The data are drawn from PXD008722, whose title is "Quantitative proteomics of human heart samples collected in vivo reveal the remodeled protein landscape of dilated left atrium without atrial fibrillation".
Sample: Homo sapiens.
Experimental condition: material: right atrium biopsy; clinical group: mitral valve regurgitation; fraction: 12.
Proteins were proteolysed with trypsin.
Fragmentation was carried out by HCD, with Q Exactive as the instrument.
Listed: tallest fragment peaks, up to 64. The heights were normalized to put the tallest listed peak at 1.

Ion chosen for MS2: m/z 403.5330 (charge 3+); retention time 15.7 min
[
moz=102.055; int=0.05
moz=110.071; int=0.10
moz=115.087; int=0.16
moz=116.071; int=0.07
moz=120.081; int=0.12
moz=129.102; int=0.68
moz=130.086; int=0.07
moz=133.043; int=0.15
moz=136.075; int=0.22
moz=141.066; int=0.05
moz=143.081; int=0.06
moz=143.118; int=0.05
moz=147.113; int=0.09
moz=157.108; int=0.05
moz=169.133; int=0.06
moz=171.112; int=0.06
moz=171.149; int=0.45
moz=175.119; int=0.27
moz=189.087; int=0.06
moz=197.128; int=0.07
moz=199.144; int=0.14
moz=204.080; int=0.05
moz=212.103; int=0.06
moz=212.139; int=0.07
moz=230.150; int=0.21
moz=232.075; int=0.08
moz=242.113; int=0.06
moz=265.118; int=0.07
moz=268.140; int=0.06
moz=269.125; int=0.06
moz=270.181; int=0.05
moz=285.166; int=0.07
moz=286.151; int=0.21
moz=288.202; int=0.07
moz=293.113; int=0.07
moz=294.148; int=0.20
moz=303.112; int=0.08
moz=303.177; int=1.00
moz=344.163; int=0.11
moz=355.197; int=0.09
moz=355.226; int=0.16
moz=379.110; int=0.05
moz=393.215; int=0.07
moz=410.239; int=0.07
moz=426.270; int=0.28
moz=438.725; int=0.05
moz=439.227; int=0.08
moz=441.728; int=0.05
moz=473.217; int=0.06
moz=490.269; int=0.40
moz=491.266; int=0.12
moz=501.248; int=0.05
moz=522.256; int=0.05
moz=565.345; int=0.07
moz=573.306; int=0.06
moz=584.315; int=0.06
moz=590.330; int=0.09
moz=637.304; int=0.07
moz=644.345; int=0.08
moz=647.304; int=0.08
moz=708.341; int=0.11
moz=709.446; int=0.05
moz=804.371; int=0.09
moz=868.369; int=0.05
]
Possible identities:
- VVAAC[Carbamidomethyl]AM[Oxidation]PVM[Oxidation]K, 99%
Mods: carbamidomethylation on C5, oxidation on M7 and oxidation on M10 | Elemental formula: C50H89N13O15S3 | Monoisotopic mass: 1207.5763 Da | Precursor mass error: +0.7 ppm | Intensity explained: 44% | Bonds covered: 9 of 10 | Protein: NADH-ubiquinone oxidoreductase 75 kDa subunit, mitochondrial (NDUFS1, P28331) | Position in protein: 88-98 | Organism: Homo sapiens | Order not fixed by the main ion series: none
Marked peaks: 147.113 -> y1, 294.148 -> y2, 393.215 -> y3, 490.269 -> y4, 637.304 -> y5, 708.341 -> y6, 868.369 -> y7, 199.144 -> b2, 270.181 -> b3, 501.248 -> b5, 129.102 -> y1-H2O, 130.086 -> y1-NH3, 230.150 -> y2-CH4SO, 426.270 -> y4-CH4SO, 573.306 -> y5-CH4SO, 644.345 -> y6-CH4SO, 804.371 -> y7-CH4SO, 171.149 -> a2, 303.112 -> int. AAC[Carbamidomethyl], 344.163 -> int. M[Oxidation]PV, 379.110 -> int. C[Carbamidomethyl]AM[Oxidation], 133.043 -> immonium C(cam)